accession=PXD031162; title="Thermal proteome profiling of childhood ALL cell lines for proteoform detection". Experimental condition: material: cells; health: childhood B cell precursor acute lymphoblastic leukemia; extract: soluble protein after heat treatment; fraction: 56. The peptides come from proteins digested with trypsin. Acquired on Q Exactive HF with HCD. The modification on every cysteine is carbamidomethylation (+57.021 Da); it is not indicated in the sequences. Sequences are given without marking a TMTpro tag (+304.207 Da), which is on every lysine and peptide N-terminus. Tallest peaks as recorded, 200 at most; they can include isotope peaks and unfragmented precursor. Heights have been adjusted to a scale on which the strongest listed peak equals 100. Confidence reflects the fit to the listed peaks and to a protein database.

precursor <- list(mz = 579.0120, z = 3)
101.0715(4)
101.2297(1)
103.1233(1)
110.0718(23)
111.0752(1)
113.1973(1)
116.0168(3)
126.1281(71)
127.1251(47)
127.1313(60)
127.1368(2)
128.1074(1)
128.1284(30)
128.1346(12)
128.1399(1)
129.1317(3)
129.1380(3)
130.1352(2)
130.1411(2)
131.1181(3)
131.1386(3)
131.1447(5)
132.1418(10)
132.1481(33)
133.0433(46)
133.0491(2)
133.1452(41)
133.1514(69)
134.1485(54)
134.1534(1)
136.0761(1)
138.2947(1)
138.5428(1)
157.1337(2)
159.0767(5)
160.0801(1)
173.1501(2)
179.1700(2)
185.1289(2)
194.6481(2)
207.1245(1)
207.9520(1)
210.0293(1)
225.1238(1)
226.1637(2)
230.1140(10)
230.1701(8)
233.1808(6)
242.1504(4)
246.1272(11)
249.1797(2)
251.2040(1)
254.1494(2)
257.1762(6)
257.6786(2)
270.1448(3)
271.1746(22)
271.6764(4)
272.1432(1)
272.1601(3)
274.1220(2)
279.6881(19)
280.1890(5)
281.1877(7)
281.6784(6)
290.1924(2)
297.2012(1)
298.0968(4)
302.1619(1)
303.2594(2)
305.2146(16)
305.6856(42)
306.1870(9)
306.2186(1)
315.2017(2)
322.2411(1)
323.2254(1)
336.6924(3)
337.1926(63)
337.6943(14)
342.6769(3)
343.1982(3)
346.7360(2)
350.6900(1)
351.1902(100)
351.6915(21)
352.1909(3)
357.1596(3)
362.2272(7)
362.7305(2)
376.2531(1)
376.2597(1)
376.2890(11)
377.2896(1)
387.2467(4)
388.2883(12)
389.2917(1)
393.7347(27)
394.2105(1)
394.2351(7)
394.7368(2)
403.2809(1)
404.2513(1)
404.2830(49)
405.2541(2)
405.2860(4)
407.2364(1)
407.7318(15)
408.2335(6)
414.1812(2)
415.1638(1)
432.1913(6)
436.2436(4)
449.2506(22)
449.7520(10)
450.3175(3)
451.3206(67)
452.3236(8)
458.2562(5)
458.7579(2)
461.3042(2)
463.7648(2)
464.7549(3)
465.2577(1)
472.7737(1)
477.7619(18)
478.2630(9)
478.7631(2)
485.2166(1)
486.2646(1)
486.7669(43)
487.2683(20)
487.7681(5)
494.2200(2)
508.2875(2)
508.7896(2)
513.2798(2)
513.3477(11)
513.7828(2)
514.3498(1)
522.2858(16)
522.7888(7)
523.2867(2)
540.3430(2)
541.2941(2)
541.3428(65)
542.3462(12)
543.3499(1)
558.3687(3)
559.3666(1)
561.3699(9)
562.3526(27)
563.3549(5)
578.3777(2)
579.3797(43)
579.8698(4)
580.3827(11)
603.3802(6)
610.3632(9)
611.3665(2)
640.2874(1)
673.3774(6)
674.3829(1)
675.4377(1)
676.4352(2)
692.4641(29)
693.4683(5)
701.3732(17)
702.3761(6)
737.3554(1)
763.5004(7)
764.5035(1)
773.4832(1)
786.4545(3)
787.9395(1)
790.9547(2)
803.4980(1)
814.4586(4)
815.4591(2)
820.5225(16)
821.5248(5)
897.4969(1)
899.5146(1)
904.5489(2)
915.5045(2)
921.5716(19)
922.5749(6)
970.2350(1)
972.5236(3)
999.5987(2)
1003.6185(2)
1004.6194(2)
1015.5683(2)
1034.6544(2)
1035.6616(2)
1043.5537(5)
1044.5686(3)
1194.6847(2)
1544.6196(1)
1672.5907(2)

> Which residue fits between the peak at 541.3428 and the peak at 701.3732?
For a gap of 160.0304, the match is cysteine (C) with carbamidomethylation, with residue mass 160.0306.

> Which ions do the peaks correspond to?
* 101.0715 = Q immonium
* 110.0718 = H immonium
* 111.0752 = H immonium iso1
* 126.1281 = reporter
* 127.1251 = reporter
* 127.1313 = reporter
* 127.1368 = reporter
* 128.1284 = reporter
* 128.1346 = reporter
* 128.1399 = reporter
* 129.1317 = reporter
* 129.1380 = reporter
* 130.1352 = reporter
* 130.1411 = reporter
* 131.1386 = reporter
* 131.1447 = reporter
* 132.1418 = reporter
* 132.1481 = reporter
* 133.0433 = C(cam) immonium
* 133.1452 = reporter
* 133.1514 = reporter
* 134.1485 = reporter
* 134.1534 = reporter
* 157.1337 = internal-AL-CO
* 159.0767 = internal-TG
* 160.0801 = internal-TG iso1
* 185.1289 = internal-AL
* 226.1637 = y1 2+
* 230.1140 = internal-TGA
* 242.1504 = internal-LQ
* 246.1272 = internal-CI-CO
* 254.1494 = internal-ITG-H2O
* 271.1746 = b2 2+
* 271.6764 = b2 2+ iso1
* 272.1601 = internal-ITG
* 274.1220 = internal-CI
* 281.6784 = y2-NH3 2+
* 290.1924 = y2 2+
* 298.0968 = internal-HC
* 305.2146 = tag ion
* 306.2186 = tag ion iso1
* 343.1982 = internal-ITGA
* 346.7360 = y3 2+
* 351.1902 = b3 2+
* 351.6915 = b3 2+ iso1
* 352.1909 = b3 2+ iso2
* 376.2890 = a1
* 377.2896 = a1 iso1
* 404.2830 = b1
* 405.2860 = b1 iso1
* 407.7318 = b4 2+
* 408.2335 = b4 2+ iso1
* 432.1913 = internal-CITG
* 449.2506 = b5-H2O 2+
* 449.7520 = b5-H2O 2+ iso1
* 451.3206 = y1
* 452.3236 = y1 iso1
* 458.2562 = b5 2+
* 458.7579 = b5 2+ iso1
* 477.7619 = b6-H2O 2+
* 478.2630 = b6-H2O 2+ iso1
* 478.7631 = b6-H2O 2+ iso2
* 486.7669 = b6 2+
* 487.2683 = b6 2+ iso1
* 487.7681 = b6 2+ iso2
* 513.2798 = b7-H2O 2+
* 513.3477 = a2
* 513.7828 = b7-H2O 2+ iso1
* 514.3498 = a2 iso1
* 522.2858 = b7 2+
* 522.7888 = b7 2+ iso1
* 523.2867 = b7 2+ iso2
* 541.3428 = b2
* 542.3462 = b2 iso1
* 543.3499 = b2 iso2
* 561.3699 = y2-H2O
* 562.3526 = y2-NH3
* 563.3549 = y2-NH3 iso1
* 673.3774 = a3
* 674.3829 = a3 iso1
* 675.4377 = y3-NH3
* 692.4641 = y3
* 693.4683 = y3 iso1
* 701.3732 = b3
* 702.3761 = b3 iso1
* 763.5004 = y4
* 764.5035 = y4 iso1
* 803.4980 = y5-NH3
* 814.4586 = b4
* 815.4591 = b4 iso1
* 820.5225 = y5
* 821.5248 = y5 iso1
* 897.4969 = b5-H2O
* 904.5489 = y6-NH3
* 915.5045 = b5
* 921.5716 = y6
* 922.5749 = y6 iso1
* 972.5236 = b6
* 1034.6544 = y7
* 1035.6616 = y7 iso1
* 1194.6847 = y8

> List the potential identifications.
VHCITGALQK
Confidence: 99%
Also possible: nothing close

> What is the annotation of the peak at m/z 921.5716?
The annotation at m/z 921.5716 is y6, which stands for the last 6 residues (TGALQK), charge 1+.

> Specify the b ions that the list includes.
b1, b2, b3, b4, b5, b6 and b7.

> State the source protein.
tRNA (32-2'-O)-methyltransferase regulator THADA (THADA, Q6YHU6), residues 924 to 933.

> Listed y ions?
y1, y2, y3, y4, y5, y6, y7 and y8.